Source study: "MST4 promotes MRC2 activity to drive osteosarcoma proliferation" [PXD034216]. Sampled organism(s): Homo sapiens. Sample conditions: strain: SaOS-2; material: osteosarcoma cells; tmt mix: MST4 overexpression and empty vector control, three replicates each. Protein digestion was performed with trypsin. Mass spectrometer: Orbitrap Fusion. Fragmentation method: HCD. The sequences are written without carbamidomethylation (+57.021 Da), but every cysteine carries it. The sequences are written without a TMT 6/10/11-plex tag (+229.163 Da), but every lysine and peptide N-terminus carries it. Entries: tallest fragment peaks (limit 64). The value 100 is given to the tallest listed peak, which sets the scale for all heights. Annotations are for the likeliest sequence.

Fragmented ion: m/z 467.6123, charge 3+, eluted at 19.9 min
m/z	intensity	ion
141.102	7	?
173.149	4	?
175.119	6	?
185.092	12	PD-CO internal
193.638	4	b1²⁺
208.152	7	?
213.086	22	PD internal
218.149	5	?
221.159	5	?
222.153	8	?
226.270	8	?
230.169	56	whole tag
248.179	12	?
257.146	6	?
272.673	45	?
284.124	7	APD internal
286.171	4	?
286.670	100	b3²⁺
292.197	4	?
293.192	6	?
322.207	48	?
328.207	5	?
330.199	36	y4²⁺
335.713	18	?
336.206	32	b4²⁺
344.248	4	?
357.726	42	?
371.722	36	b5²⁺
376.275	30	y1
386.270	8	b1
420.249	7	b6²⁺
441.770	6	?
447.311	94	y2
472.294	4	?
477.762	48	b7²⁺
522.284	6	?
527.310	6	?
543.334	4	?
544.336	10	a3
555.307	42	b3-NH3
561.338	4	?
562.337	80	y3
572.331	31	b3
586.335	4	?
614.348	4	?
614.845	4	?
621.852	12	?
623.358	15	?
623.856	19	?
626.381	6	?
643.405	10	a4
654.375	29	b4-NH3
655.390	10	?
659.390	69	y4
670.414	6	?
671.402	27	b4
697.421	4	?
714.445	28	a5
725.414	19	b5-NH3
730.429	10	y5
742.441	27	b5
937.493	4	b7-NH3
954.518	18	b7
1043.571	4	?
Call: RGEVAPDAK (confidence 99%)
PTMs: only the fixed ones
Calculated mass: 1399.8189 Da
Share of listed intensity explained: 71%
Cleavages seen: 7 of 8
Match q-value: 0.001
Species: Homo sapiens
Precursor neutral mass: 1399.815 Da
Specificity: one end was not made by the enzyme